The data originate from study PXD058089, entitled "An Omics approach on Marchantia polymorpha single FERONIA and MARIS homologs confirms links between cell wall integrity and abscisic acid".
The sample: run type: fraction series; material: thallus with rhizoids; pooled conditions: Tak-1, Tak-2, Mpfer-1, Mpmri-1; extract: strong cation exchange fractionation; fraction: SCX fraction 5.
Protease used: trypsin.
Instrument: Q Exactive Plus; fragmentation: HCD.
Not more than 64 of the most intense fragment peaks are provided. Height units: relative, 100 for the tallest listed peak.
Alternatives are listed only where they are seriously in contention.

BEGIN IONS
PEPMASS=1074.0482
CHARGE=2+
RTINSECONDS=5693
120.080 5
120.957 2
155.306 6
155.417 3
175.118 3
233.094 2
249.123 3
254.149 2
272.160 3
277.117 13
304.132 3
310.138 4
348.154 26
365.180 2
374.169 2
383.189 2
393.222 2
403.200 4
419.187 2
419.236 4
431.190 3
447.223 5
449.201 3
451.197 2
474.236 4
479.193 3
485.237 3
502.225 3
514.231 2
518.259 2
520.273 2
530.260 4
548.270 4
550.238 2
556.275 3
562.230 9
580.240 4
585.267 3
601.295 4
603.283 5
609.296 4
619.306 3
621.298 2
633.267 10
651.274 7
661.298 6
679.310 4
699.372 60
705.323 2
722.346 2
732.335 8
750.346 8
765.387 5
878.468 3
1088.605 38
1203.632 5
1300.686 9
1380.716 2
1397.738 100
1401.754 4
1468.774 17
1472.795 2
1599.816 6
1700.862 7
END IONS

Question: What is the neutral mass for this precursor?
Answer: Multiplying (m/z − 1.00728) by 2 gives a neutral mass of 2146.082 Da.

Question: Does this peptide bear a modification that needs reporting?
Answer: None.

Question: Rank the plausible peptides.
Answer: FEAVTMAPPDPILGVSEAFR
Probability correct: 99%

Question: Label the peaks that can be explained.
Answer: 120.080 imm. F; 175.118 y1; 233.094 int(TM); 249.123 a2; 254.149 int(AVT-H2O); 272.160 int(AVT); 277.117 b2; 304.132 int(TMA); 310.138 int(PPD); 348.154 b3; 393.222 y3; 403.200 int(AVTM); 447.223 b4; 520.273 a5; 530.260 b5-H2O; 548.270 b5; 609.296 y5; 661.298 b6-H2O; 679.310 b6; 699.372 y13^2; 732.335 b7-H2O; 750.346 b7; 765.387 y7; 878.468 y8; 1088.605 y10; 1203.632 y11; 1300.686 y12; 1380.716 y13-NH3; 1397.738 y13; 1468.774 y14; 1599.816 y15; 1700.862 y16

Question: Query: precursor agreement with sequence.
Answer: The error is +2.3 ppm relative to the theoretical m/z of 1074.0457.

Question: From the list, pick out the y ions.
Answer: y1, y3, y5, y7, y8, y10, y11, y12, y13, y14, y15 and y16.

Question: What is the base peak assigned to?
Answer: That's y13 at m/z 1397.738, in other words the last 13 residues (PPDPILGVSEAFR), charge 1+.